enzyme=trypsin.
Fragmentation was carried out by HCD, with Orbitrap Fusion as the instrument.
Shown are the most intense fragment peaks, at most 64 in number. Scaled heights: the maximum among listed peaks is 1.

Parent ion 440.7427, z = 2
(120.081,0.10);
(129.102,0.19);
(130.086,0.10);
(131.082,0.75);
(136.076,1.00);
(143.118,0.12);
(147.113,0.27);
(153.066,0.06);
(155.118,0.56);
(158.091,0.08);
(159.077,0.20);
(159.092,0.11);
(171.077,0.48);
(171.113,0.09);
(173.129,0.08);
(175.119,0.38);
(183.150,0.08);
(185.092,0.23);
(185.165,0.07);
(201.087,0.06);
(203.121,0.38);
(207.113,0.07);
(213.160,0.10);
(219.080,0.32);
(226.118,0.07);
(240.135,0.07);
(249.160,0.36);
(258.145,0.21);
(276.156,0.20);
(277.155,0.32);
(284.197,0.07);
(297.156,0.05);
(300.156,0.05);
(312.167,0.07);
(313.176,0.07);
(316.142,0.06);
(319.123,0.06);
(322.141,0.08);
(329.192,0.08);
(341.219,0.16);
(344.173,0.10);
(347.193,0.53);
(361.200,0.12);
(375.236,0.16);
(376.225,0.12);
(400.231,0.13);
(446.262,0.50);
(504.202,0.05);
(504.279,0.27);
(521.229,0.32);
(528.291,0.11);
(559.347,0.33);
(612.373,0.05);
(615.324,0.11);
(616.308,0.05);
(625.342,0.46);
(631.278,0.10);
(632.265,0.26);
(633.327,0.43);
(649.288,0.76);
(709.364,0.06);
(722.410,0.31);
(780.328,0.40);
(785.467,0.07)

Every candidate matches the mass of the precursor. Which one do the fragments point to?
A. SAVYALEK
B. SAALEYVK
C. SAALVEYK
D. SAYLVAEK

Best fit: D
The b and y ion matches total 5 for A, 3 for B, 3 for C and 8 for D.

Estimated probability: 99%
Peak assignments:
147.113 y1 +K
276.156 y2 +E
347.193 y3 +A
446.262 y4 +V
559.347 y5 +L
722.410 y6 +Y
159.077 b2 +SA
322.141 b3 +Y
129.102 y1-18
130.086 y1-17
258.145 y2-18
131.082 a2
284.197 LVA internal
300.156 VAE internal
376.225 YLV internal
136.076 imm. Y